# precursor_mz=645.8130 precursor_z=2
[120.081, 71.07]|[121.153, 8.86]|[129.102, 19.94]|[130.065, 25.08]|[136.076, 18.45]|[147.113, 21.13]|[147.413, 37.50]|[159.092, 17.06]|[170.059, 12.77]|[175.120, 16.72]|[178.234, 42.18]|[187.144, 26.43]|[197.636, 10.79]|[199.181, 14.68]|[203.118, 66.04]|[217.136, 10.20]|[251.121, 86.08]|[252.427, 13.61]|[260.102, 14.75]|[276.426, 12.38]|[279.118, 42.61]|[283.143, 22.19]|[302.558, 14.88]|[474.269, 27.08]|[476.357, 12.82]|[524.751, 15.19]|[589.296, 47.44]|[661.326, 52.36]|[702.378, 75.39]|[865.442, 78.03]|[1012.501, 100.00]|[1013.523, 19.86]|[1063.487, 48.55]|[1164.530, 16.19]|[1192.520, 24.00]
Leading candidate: FMFYIDTPTR
Certainty: 99%
Modifications: none
Molecular formula: C61H87N13O16S
Theoretical neutral mass: 1289.6114 Da
Precursor error: +0.0 ppm
Backbone bonds with an ion: 6 of 9
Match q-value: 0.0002
Fragment ions: y(1) 175.12, y(4) 474.27, y(5) 589.30, y(6) 702.38, y(7) 865.44, b(2) 279.12, a(2) 251.12, imm. F 120.08, imm. Y 136.08

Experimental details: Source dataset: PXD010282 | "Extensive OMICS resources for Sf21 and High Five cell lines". The study covers Spodoptera frugiperda and Trichoplusia ni. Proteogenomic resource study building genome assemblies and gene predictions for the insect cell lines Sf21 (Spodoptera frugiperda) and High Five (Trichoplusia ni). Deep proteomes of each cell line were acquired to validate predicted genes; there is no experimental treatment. Conditions of this sample: strain: High Five; material: cells; extract: tryptic peptides, high pH reversed-phase prefractionated; method: MaxQuant Andromeda peak list, HCD FTMS. For digestion, trypsin was used. Fragment peaks have been charge-reduced to 1+ wherever their charge could be determined.